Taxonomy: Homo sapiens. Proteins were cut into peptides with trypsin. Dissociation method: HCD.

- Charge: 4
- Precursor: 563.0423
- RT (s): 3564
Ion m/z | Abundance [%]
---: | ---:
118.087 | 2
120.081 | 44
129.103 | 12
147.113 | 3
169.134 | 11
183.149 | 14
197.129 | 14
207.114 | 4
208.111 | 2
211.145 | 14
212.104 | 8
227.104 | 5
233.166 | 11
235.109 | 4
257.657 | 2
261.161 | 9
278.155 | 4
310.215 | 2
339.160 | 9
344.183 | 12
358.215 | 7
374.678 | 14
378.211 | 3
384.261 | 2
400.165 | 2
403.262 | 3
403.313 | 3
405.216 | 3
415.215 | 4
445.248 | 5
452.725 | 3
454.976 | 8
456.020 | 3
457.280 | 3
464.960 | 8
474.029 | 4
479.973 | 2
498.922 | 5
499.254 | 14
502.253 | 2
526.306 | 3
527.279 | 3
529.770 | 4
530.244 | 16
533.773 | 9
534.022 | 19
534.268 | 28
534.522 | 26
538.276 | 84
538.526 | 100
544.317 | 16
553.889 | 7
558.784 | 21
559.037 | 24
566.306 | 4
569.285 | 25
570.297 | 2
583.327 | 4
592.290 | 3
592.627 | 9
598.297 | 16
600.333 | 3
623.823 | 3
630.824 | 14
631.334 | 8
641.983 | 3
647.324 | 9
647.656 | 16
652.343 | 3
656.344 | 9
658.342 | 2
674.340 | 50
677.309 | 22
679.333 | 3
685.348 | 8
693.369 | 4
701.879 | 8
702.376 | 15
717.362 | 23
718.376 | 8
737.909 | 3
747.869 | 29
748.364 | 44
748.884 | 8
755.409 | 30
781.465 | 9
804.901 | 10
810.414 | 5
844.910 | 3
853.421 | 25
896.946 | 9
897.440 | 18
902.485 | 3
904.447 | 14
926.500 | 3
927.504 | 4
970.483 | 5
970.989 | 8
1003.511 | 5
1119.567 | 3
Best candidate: VPLFSPNFSEKVGVAFDHMK (secure)
Chemical formula: C105H157N25O28S | Monoisotopic mass: 2248.1351 Da | Mass error: +2.2 ppm | Share of listed intensity explained: 76% | Bonds covered: 19 of 19 | From protein: Zinc phosphodiesterase ELAC protein 2 (ELAC2, Q9BQ52) | Organism: Homo sapiens | Precursor neutral mass: 2248.140 Da
Marked peaks:
Imm-F	120.08
y1-H2O	129.10
y1	147.11
a2	169.13
internal-PL-CO	183.15
b2	197.13
internal-FS-CO	207.11
y3++	208.11
internal-PL	211.15
internal-PN	212.10
internal-LF-CO	233.17
internal-FS	235.11
internal-LF	261.16
y2	278.16
b3	310.22
y5++	339.16
internal-PLF	358.22
y6++	374.68
internal-KVGV	384.26
internal-FDH	400.17
y3	415.22
internal-PLFS	445.25
y8++	452.73
b4	457.28
y13+++	498.92
y9++	502.25
b5-H2O	526.31
y4	530.24
y19++++	538.28
y19++++ isotope	538.53
b5	544.32
prec-NH3++++	558.78
prec-NH3++++ isotope	559.04
y10++	566.31
y15+++	569.29
y16+++	598.30
b11++	623.82
y11++	630.82
y17+++	647.32
y17+++ isotope	647.66
internal-PLFSPN	656.34
y12++	674.34
y5	677.31
b13-NH3++	693.37
b13++	701.88
y19+++	717.36
y13++	747.87
y13++ isotope	748.36
b7	755.41
y14++	804.90
y15-NH3++	844.91
y15++	853.42
y16++	896.95
y16++ isotope	897.44
b8	902.49
y8	904.45
y17++	970.48
y17++ isotope	970.99
y9	1003.51